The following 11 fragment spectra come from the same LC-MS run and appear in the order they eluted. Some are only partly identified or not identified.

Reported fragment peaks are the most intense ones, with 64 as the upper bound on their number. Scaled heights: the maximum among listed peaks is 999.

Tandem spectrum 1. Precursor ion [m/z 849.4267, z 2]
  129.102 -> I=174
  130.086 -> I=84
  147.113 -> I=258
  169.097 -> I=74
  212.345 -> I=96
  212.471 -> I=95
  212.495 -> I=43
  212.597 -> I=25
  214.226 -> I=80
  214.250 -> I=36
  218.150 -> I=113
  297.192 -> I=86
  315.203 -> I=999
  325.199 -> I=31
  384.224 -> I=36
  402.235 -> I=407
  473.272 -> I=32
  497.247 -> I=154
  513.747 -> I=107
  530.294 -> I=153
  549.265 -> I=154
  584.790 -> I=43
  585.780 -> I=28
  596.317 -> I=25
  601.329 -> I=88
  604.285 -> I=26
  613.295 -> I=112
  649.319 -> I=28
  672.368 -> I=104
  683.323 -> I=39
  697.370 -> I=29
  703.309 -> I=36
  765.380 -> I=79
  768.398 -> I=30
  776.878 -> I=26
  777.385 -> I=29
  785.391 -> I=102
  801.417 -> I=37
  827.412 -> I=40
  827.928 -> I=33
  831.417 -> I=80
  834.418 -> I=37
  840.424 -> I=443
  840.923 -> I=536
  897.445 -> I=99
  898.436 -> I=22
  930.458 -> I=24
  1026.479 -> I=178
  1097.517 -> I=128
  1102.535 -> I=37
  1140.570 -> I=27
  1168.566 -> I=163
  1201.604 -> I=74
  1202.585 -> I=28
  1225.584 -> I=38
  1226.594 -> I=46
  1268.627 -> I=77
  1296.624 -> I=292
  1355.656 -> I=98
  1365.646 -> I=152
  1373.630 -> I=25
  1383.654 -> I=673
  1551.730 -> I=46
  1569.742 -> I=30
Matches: {"APRGDVTAEEAAGASPAK": 0.99}
Mass error: +0.5 ppm | Bond coverage: 15 of 17 | Precursor neutral mass: 1696.839 Da
Fragment annotation: 129.102 y1-H2O, 130.086 y1-NH3, 147.113 y1, 169.097 b2, 218.150 y2, 297.192 y3-H2O, 315.203 y3, 325.199 b3, 384.224 y4-H2O, 402.235 y4, 473.272 y5, 497.247 b5, 513.747 b10²⁺, 530.294 y6, 549.265 b11²⁺, 584.790 b12²⁺, 596.317 b6, 601.329 y7, 604.285 b13-H2O²⁺, 613.295 b13²⁺, 672.368 y8, 683.323 b15-H2O²⁺, 697.370 b7, 765.380 y16²⁺, 768.398 b8, 801.417 y9, 840.424 precursor-H2O²⁺, 840.923 precursor-NH3²⁺, 897.445 b9, 930.458 y10, 1026.479 b10, 1097.517 b11, 1102.535 y12, 1140.570 a12, 1168.566 b12, 1201.604 y13, 1225.584 b13, 1226.594 b13 M+1, 1268.627 a14, 1296.624 b14, 1355.656 y15-H2O, 1365.646 b15-H2O, 1383.654 b15, 1551.730 b17

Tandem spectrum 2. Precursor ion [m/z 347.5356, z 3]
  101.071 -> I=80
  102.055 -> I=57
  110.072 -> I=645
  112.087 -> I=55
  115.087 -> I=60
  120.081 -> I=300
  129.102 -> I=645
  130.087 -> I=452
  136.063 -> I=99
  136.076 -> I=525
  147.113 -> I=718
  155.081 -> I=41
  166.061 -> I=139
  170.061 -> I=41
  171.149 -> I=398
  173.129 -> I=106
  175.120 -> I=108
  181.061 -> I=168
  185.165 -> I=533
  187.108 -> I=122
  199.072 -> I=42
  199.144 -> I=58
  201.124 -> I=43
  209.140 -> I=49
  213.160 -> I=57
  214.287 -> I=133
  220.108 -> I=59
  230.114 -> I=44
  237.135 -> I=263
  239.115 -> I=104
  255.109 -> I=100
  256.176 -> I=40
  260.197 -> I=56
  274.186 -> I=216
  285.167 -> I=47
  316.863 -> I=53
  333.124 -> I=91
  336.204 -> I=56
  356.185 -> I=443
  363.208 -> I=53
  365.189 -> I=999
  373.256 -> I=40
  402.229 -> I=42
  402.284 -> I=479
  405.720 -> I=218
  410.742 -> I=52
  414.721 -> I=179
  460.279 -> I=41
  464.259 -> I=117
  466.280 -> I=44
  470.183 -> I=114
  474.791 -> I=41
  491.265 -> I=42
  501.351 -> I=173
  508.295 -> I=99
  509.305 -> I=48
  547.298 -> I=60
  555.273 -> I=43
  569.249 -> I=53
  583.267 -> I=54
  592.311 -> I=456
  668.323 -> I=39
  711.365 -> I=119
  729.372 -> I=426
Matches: {"IVVHTQCIK": 0.99}
Mass error: +0.1 ppm | Bond coverage: 8 of 8 | Precursor neutral mass: 1039.585 Da
Fragment annotation: 101.071 imm. Q, 110.072 imm. H, 129.102 y1-H2O, 130.087 y1-NH3, 147.113 y1, 171.149 int. VV-CO, 185.165 a2, 199.144 int. VV, 209.140 int. VH-CO, 213.160 b2, 230.114 int. TQ, 237.135 int. VH, 239.115 int. HT, 260.197 y2, 333.124 int. TQC, 336.204 int. VVH, 356.185 y6-H2O²⁺, 363.208 y3, 365.189 y6²⁺, 405.720 y7-H2O²⁺, 414.721 y7²⁺, 464.259 y8²⁺, 470.183 int. HTQC, 491.265 y4, 592.311 y5, 711.365 y6-H2O, 729.372 y6

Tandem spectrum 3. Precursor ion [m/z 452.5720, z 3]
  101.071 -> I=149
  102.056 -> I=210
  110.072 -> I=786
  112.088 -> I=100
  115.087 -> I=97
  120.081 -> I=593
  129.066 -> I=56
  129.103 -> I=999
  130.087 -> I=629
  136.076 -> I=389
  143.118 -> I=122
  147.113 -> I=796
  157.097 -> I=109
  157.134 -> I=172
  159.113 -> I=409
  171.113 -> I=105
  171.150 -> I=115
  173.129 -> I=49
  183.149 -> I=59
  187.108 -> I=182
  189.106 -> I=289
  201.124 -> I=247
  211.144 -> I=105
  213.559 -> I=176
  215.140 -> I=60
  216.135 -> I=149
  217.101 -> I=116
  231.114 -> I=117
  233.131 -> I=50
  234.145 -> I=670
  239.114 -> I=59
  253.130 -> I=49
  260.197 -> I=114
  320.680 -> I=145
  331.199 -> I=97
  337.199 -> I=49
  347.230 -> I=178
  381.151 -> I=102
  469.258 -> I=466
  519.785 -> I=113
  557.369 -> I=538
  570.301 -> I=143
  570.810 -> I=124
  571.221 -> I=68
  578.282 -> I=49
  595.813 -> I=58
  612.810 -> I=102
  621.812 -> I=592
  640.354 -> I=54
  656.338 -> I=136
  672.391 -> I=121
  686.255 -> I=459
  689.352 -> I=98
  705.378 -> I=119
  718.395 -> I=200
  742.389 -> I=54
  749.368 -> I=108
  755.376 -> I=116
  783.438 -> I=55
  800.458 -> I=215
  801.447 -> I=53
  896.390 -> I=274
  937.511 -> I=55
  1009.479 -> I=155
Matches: {"ICTTHQDPLLSK": 0.99}
Mass error: +2.0 ppm | Bond coverage: 11 of 11 | Precursor neutral mass: 1354.694 Da
Fragment annotation: 101.071 imm. Q, 110.072 imm. H, 129.103 y1-H2O, 130.087 y1-NH3, 147.113 y1, 173.129 int. LS-CO, 183.149 int. PL-CO, 189.106 a2, 201.124 int. LS, 211.144 int. PL, 216.135 y2-H2O, 217.101 b2, 234.145 y2, 239.114 int. TH, 347.230 y3, 381.151 int. HQD, 469.258 y8²⁺, 519.785 y9²⁺, 557.369 y5, 570.301 y10²⁺, 612.810 y11-H2O²⁺, 621.812 y11²⁺, 672.391 y6, 783.438 y7-NH3, 800.458 y7, 896.390 b8, 937.511 y8, 1009.479 b9

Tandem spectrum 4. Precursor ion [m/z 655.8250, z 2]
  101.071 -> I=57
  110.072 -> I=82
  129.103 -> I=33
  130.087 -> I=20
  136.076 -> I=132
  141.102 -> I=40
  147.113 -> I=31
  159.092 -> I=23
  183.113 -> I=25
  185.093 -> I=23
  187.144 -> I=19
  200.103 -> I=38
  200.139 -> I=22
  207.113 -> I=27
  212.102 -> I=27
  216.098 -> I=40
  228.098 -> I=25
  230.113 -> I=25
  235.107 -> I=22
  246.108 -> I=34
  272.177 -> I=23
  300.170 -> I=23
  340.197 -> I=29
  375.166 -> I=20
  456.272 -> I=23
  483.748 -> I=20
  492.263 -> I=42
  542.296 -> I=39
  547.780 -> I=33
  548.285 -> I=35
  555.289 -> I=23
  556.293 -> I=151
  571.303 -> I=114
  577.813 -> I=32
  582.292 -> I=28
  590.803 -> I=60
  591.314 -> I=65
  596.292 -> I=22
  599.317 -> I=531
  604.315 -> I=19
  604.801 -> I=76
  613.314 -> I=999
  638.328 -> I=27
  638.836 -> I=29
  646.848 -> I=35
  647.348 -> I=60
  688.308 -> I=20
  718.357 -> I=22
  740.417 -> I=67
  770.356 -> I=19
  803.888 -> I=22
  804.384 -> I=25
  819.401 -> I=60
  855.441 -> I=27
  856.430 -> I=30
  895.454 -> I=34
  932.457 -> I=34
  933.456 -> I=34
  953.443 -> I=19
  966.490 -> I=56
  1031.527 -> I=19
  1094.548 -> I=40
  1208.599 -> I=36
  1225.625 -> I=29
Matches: {"QTYVTYTNHAI": 0.90}
Mass error: +4.0 ppm | Bond coverage: 5 of 10 | Precursor neutral mass: 1309.635 Da
Fragment annotation: 101.071 a1, 110.072 imm. H, 136.076 imm. Y, 212.102 b2-H2O, 230.113 b2, 340.197 y3, 375.166 b3-H2O, 555.289 y5, 718.357 y6, 819.401 y7, 953.443 b8-H2O

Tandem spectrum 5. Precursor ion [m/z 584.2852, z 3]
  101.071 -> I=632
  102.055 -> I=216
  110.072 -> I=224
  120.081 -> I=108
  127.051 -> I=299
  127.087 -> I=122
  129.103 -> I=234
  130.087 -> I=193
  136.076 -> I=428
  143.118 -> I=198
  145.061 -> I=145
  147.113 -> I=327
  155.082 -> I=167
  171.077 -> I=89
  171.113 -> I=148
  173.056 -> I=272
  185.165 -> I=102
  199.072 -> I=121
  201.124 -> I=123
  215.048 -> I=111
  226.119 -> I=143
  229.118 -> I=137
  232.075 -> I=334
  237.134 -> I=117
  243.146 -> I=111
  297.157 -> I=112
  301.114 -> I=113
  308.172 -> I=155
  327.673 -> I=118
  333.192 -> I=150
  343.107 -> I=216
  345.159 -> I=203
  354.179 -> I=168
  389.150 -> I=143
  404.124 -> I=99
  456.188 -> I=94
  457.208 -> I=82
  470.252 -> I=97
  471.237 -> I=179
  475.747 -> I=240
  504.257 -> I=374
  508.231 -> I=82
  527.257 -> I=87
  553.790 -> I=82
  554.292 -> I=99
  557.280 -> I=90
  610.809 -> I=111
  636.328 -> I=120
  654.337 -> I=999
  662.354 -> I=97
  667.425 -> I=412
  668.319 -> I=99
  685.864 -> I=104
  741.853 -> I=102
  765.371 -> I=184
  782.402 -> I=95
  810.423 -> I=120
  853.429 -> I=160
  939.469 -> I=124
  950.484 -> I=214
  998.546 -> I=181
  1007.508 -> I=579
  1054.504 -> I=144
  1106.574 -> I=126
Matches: {"GDQCQLVGPAQPSHWK": 0.99}
Mass error: +4.6 ppm | Bond coverage: 13 of 15 | Precursor neutral mass: 1749.834 Da
Fragment annotation: 101.071 imm. Q, 110.072 imm. H, 127.087 int. GP-CO, 129.103 y1-H2O, 130.087 y1-NH3, 145.061 a2, 147.113 y1, 155.082 int. GP, 173.056 b2, 226.119 int. QP, 232.075 int. QC, 297.157 int. PAQ, 301.114 b3, 327.673 y5²⁺, 333.192 y2, 345.159 int. CQL, 354.179 int. GPAQ, 404.124 b4, 470.252 y3, 475.747 y8²⁺, 504.257 y9²⁺, 508.231 int. PSHW, 553.790 y10²⁺, 554.292 y10²⁺ M+1, 557.280 y4, 636.328 y5-H2O, 654.337 y5, 765.371 y6-NH3, 782.402 y6, 853.429 y7, 950.484 y8, 1007.508 y9, 1106.574 y10

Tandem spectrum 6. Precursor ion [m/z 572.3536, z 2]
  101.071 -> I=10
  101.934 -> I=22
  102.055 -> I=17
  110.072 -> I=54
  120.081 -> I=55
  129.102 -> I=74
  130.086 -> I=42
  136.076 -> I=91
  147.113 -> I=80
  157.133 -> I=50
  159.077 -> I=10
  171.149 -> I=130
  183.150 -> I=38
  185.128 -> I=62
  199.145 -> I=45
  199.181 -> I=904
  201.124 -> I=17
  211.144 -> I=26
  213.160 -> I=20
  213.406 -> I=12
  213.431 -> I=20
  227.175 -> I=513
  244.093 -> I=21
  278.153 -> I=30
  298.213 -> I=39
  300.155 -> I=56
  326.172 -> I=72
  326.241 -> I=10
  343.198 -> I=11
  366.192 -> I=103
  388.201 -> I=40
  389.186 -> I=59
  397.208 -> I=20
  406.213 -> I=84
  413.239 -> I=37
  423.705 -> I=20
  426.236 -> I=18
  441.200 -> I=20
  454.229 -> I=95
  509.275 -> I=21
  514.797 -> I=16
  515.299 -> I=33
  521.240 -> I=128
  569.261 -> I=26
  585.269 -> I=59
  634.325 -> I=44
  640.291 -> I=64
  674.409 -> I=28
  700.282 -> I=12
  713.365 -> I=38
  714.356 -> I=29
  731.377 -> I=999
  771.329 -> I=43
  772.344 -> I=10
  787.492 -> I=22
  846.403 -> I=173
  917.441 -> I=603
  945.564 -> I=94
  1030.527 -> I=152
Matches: {"VVGTIEVSLVK": 0.90}
Mass error: +1.4 ppm | Bond coverage: 4 of 10 | Precursor neutral mass: 1142.693 Da
Fragment annotation: 102.055 imm. E, 129.102 y1-H2O, 130.086 y1-NH3, 147.113 y1, 171.149 a2, 199.145 b2, 674.409 y6, 787.492 y7, 945.564 y9

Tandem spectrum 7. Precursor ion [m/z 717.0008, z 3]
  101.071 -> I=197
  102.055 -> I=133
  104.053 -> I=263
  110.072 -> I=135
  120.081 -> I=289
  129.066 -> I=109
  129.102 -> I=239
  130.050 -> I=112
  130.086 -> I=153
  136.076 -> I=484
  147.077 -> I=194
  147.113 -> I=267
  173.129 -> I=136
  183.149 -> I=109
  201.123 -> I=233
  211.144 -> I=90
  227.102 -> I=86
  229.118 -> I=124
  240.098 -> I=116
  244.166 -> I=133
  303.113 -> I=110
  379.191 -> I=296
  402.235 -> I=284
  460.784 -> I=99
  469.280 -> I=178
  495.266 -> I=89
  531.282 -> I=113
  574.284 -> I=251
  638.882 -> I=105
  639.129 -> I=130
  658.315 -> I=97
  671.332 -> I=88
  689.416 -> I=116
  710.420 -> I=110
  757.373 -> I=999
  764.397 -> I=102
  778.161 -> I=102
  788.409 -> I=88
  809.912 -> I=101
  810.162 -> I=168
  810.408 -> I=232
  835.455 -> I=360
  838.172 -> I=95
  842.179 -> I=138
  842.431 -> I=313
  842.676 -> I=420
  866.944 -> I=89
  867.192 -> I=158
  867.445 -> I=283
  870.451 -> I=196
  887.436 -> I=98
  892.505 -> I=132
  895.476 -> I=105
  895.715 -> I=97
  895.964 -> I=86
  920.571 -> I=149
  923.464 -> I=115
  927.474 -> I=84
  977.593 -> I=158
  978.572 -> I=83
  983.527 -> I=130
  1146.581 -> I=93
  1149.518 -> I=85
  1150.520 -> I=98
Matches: {"NGMTVLMMGSADALPEEPSAK": 0.90}
Mass error: -4.4 ppm | Bond coverage: 6 of 20 | Precursor neutral mass: 2147.981 Da
Fragment annotation: 102.055 imm. E, 104.053 imm. M, 129.102 y1-H2O, 130.086 y1-NH3, 147.113 y1, 201.123 y2-NH3, 303.113 b3, 379.191 y7²⁺, 402.235 y4, 531.282 y5, 757.373 y7, 870.451 y8

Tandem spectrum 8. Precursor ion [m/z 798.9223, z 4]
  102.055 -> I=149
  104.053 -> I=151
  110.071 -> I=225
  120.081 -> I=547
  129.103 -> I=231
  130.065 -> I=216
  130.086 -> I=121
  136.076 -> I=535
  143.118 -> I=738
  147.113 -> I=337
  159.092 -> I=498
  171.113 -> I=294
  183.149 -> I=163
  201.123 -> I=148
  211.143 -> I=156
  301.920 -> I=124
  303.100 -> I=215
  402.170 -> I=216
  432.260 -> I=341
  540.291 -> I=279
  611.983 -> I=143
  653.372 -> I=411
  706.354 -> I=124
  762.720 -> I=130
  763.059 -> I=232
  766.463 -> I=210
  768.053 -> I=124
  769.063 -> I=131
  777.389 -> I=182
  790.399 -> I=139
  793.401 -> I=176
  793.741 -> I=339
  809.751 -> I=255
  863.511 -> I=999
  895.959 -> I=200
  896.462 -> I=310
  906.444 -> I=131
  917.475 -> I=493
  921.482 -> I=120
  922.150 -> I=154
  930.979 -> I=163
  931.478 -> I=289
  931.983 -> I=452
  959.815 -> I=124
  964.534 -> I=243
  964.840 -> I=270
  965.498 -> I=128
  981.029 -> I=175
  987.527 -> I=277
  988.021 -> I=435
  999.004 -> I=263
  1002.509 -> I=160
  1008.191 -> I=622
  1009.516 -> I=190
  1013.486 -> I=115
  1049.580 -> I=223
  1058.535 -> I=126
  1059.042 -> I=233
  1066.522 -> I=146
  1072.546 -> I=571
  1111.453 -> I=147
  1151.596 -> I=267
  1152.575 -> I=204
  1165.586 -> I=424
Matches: {"AVMEALREEGFPIRPHYFWPLLAGHQK": 0.90}
Mass error: +3.4 ppm | Bond coverage: 10 of 26 | Precursor neutral mass: 3191.660 Da
Fragment annotation: 102.055 imm. E, 104.053 imm. M, 110.071 imm. H, 120.081 imm. F, 129.103 y1-H2O, 130.086 y1-NH3, 136.076 imm. Y, 143.118 a2, 147.113 y1, 159.092 imm. W, 171.113 b2, 183.149 int. PI-CO, 211.143 int. PI, 432.260 y8²⁺, 540.291 y5, 611.983 b16³⁺, 653.372 y6, 766.463 y7, 777.389 b19³⁺, 809.751 b20³⁺, 863.511 y8, 917.475 b16²⁺, 921.482 y23³⁺, 999.004 b17²⁺, 1008.191 y25³⁺, 1049.580 y9, 1072.546 b18²⁺, 1165.586 b19²⁺

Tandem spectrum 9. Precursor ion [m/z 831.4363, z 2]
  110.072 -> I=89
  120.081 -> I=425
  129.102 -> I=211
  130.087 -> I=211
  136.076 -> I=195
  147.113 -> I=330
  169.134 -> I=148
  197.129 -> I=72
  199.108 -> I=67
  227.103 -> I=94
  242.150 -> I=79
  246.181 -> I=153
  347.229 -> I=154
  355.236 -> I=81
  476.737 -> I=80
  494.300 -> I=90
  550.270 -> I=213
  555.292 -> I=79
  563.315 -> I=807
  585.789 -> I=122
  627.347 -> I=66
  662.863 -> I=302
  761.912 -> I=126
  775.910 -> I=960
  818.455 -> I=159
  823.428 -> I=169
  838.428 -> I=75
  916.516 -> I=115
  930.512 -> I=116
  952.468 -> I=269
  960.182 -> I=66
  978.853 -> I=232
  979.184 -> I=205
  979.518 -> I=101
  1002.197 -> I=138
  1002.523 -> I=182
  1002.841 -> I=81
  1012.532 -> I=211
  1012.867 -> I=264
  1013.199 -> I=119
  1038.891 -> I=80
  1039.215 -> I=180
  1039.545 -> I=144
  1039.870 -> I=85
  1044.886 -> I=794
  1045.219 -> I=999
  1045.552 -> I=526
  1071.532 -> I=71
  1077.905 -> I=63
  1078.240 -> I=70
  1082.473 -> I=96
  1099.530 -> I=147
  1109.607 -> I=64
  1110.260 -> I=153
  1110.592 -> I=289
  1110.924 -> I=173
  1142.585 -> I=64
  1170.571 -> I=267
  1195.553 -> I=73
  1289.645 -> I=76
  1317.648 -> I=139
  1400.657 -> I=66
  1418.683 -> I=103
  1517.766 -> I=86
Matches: {"QLLLLLCSEENMQK": 0.45}
Precursor neutral mass: 1660.858 Da
Fragment annotation: 129.102 y1-H2O, 130.087 y1-NH3, 147.113 y1, 242.150 b2, 355.236 b3, 1289.645 y11-H2O

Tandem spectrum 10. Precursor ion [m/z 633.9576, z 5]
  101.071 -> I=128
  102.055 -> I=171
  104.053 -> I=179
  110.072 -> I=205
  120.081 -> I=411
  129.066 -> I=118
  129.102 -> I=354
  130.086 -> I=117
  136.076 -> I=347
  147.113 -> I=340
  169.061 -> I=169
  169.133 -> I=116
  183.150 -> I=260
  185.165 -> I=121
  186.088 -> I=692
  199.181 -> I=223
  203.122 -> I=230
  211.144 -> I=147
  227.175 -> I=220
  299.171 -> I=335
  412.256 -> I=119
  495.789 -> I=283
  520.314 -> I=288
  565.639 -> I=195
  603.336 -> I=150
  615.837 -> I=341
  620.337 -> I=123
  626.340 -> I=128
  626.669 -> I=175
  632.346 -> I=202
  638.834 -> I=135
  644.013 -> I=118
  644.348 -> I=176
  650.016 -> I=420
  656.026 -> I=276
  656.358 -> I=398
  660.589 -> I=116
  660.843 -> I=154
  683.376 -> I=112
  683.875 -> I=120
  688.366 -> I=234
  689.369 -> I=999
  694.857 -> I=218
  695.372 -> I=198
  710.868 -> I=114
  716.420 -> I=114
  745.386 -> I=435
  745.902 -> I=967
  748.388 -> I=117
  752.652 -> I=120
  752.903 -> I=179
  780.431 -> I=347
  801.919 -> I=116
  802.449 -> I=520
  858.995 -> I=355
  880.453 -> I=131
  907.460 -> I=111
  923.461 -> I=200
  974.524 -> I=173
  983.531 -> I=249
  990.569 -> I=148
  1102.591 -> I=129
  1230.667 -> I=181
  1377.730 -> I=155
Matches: {"EALHERANLLEIAPHLSAPLPIM[Oxidation]LPLYK": 0.90}
Mass error: +3.0 ppm | Bond coverage: 11 of 27 | Precursor neutral mass: 3164.752 Da
Fragment annotation: 102.055 a1, 104.053 imm. M, 110.072 imm. H, 129.102 y1-H2O, 130.086 y1-NH3, 136.076 imm. Y, 147.113 y1, 299.171 int. ANL, 412.256 int. ANLL, 495.789 y8²⁺, 520.314 y4, 565.639 b15³⁺, 603.336 b16³⁺, 632.346 b17³⁺, 638.834 b11²⁺, 656.026 b18³⁺, 656.358 b18³⁺ M+1, 688.366 b19³⁺, 695.372 b12²⁺, 780.431 y6, 974.524 b18-H2O²⁺, 983.531 b18²⁺, 990.569 y8

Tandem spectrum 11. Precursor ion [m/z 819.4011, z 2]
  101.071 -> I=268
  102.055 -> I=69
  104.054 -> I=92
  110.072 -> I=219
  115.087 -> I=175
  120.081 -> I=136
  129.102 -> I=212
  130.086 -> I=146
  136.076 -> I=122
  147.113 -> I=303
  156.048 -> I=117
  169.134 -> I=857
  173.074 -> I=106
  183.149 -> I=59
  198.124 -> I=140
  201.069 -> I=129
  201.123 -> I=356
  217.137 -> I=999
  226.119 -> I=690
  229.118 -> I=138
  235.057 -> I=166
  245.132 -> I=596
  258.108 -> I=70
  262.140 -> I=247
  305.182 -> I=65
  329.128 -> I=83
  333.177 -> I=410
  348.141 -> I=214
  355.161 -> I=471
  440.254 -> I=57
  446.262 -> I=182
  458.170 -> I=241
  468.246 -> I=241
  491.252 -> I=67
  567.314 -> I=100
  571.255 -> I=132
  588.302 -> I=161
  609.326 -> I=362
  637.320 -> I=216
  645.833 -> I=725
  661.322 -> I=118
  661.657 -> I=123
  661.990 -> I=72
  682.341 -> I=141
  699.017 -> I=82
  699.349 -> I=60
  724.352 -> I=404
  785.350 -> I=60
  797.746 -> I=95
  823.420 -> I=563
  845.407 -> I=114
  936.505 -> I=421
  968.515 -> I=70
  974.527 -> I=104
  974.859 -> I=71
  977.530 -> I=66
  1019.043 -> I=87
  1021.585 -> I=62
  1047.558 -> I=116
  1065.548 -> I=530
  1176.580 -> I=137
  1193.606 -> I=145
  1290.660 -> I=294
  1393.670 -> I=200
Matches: {"LMCPQEIVDYIADK": 0.99}
Mass error: +2.2 ppm | Bond coverage: 12 of 13 | Precursor neutral mass: 1636.788 Da
Fragment annotation: 101.071 imm. Q, 102.055 imm. E, 104.054 imm. M, 129.102 y1-H2O, 130.086 y1-NH3, 136.076 imm. Y, 147.113 y1, 173.074 int. CP-CO, 198.124 int. PQ-CO, 201.069 int. CP, 217.137 a2, 226.119 int. PQ, 235.057 int. MC, 245.132 b2, 258.108 int. QE, 262.140 y2, 329.128 int. CPQ, 333.177 y3, 348.141 b3, 355.161 int. PQE, 446.262 y4, 458.170 int. CPQE, 468.246 int. PQEI, 491.252 int. IVDY, 567.314 int. PQEIV, 588.302 y10-H2O²⁺, 609.326 y5, 637.320 y11-NH3²⁺, 645.833 y11²⁺, 682.341 int. PQEIVD, 724.352 y6, 823.420 y7, 936.505 y8, 1065.548 y9, 1176.580 y10-NH3, 1193.606 y10, 1290.660 y11, 1393.670 y12

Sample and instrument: Sample source (organism): Mus musculus. The sample: strain: C57BL/10J; extract: SDS lysate, MED FASP LysC and trypsin digest. Digestion protease: trypsin. Mass spectrometer Q Exactive HF, fragmentation HCD.